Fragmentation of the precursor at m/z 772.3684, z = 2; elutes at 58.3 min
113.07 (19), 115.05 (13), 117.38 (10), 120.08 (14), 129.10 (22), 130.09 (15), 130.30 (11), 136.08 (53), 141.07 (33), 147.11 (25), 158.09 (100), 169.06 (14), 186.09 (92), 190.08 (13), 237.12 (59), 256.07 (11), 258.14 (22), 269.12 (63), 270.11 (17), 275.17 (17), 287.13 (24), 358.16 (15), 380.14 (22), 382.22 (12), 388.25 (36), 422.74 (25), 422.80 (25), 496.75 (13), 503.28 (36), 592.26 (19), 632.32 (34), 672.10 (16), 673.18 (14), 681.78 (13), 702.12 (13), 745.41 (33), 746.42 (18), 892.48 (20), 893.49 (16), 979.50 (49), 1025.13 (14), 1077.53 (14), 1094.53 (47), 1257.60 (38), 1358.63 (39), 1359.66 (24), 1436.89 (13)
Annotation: Imm-F at 120.08; y1-18 at 129.10; y1-17 at 130.09; Imm-Y at 136.08; y1 at 147.11; a2 at 158.09; b2-17 at 169.06; b2 at 186.09; y2-17 at 258.14; b3-18 at 269.12; b3-17 at 270.11; y2 at 275.17; b3 at 287.13; internal-LED at 358.16; internal-TYD at 380.14; y3 at 388.25; y4 at 503.28; y5 at 632.32; y6 at 745.41; y7 at 892.48; y8 at 979.50; y9-17 at 1077.53; y9 at 1094.53; y10 at 1257.60; y11 at 1358.63
Peptide: NATYDSFLEDLQK
Probability: 0.99
Other contenders: none found
Chemical formula: C68H102N16O25
Error: +1.3 ppm
Matched intensity: 68%
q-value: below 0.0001
Protein: Cofilin/actin-depolymerizing factor homolog isoform X1 (LOC103509384, A0A1S3D1A8)
Position in protein: 46-58
Taxon: Diaphorina citri
Measured neutral mass: 1542.722 Da

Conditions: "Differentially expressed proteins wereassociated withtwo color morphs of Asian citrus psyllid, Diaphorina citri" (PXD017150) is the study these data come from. Species: Diaphorina citri. The study compares protein profiles of blue and non-blue (gray and yellow) color morphs of the Asian citrus psyllid, which differ in flight capacity and in how efficiently they transmit the Huanglongbing-associated bacterium. It also asks how infection with that bacterium changes the abundance of immunity-related proteins in each morph. Digest: trypsin. MS/MS acquired on Q Exactive.